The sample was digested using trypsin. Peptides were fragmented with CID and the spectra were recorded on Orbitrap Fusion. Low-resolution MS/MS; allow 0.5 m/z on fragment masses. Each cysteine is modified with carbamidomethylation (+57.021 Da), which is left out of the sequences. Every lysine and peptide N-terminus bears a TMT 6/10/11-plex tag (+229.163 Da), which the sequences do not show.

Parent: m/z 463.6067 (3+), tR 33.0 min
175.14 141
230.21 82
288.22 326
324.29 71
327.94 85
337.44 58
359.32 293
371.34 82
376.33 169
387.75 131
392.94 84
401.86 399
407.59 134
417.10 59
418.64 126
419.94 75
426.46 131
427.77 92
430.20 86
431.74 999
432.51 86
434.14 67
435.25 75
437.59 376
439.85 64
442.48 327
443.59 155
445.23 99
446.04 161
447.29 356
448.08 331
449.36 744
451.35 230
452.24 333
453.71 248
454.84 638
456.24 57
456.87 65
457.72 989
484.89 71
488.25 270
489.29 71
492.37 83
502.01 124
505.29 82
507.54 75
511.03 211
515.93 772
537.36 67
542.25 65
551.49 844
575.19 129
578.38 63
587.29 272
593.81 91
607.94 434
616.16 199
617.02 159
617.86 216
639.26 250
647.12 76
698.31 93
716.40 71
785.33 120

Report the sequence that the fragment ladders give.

The precursor ion at m/z 463.6067 carries charge 3+, so its neutral mass is 1387.798 Da.

y series (read from the C-terminus; start 19.018, water plus a proton):
y1 175.14: +156.12 = R
y2 288.22: +113.08 = L/I
y3 359.32: +71.10 = A
y4 488.25: +128.93 = E
y5 587.29: +99.04 = V
y6 716.40: +129.11 = E
Final y -> MH+: 672.41 = an unread stretch

From these steps alone: <672.41>EVEALR. Any L could be I.

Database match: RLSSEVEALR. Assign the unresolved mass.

(tmt)-RLSS accounts for the 672.41 gap (calc. 672.412).
The whole peptide comes to 1387.799 Da, against 1387.798 measured.

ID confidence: 0.99
Annotated peaks:
175.14  y1
288.22  y2
337.44  b4²⁺
359.32  y3
401.86  b5²⁺
442.48  b6-H2O²⁺
446.04  y8²⁺
451.35  b6²⁺
457.72  precursor-H2O³⁺
488.25  y4
489.29  y4+i
515.93  b7²⁺
542.25  b8-H2O²⁺
551.49  b8²⁺
587.29  y5
607.94  b9²⁺
716.40  y6